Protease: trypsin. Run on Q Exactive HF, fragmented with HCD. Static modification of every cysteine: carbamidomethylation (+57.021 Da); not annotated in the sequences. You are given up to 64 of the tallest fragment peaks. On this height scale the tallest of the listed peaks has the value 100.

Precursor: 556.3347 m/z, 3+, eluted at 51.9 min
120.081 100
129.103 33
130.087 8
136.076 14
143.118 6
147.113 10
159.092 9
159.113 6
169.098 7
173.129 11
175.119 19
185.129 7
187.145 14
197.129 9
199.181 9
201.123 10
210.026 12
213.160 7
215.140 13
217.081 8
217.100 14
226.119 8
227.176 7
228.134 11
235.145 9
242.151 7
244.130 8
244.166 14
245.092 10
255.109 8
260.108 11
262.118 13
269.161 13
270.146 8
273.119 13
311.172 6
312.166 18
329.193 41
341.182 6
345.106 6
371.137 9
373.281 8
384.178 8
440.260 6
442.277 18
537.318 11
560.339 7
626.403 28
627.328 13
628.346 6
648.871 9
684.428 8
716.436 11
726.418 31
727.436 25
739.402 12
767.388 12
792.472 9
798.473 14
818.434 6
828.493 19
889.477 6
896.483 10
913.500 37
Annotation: y1 (175.119) | y3 (329.193) | y4 (442.277) | y6 (626.403) | y7 (727.436) | y8 (828.493) | y15++ (798.473) | b7 (726.418) | y3-NH3 (312.166) | b3-NH3 (311.172)
Best hit: AKQADIVITTALIPGR
Certainty: firm, 99%
Also possible: none found
Modifications: none | Molecular formula: C74H131N21O22 | Monoisotopic mass: 1665.9778 Da | Mass error: +2.7 ppm | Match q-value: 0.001 | Observed mass: 1665.982 Da | Order taken from the database: K2-V7, A11-L12, P14-G15